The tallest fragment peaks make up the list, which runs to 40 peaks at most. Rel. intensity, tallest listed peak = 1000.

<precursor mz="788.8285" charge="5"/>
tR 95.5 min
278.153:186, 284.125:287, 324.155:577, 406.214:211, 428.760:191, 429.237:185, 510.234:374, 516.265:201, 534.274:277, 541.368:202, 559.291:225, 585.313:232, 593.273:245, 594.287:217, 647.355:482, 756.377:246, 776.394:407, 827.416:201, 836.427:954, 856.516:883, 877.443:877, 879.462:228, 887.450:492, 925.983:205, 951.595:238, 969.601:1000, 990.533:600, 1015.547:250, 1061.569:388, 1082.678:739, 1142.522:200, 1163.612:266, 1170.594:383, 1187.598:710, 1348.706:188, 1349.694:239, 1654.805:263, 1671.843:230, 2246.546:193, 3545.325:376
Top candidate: LKVSLLSDLLPADFKSQLQTAPPEWTALTEIQQMK [very likely, 90%]
Calculated monoisotopic mass: 3939.1067 Da
Bond coverage: 14 of 34
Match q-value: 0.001
Precursor neutral mass: 3939.106 Da
Annotated peaks:
278.153:186 <y2>, 284.125:287 <PAD internal>, 324.155:577 <PPE internal>, 406.214:211 <y3>, 428.760:191 <b8++>, 429.237:185 <LLSD internal>, 510.234:374 <PPEW internal>, 516.265:201 <y4-H2O>, 534.274:277 <y4>, 541.368:202 <b5>, 559.291:225 <PADFK internal>, 585.313:232 <unknown>, 593.273:245 <unknown>, 594.287:217 <unknown>, 647.355:482 <y5>, 756.377:246 <unknown>, 776.394:407 <y6>, 827.416:201 <y14-H2O++>, 836.427:954 <y14++>, 856.516:883 <b8>, 877.443:877 <y7>, 879.462:228 <unknown>, 887.450:492 <unknown>, 925.983:205 <unknown>, 951.595:238 <b9-H2O>, 969.601:1000 <b9>, 990.533:600 <y8>, 1015.547:250 <unknown>, 1061.569:388 <y9>, 1082.678:739 <b10>, 1142.522:200 <unknown>, 1163.612:266 <unknown>, 1170.594:383 <unknown>, 1187.598:710 <unknown>, 1348.706:188 <y11>, 1349.694:239 <unknown>, 1654.805:263 <y14-NH3>, 1671.843:230 <y14>, 2246.546:193 <unknown>, 3545.325:376 <unknown>

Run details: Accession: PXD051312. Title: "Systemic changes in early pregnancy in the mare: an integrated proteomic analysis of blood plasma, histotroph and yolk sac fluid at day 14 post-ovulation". Organism: Equus caballus. The peptides result from digestion with trypsin. Ions fragmented via HCD.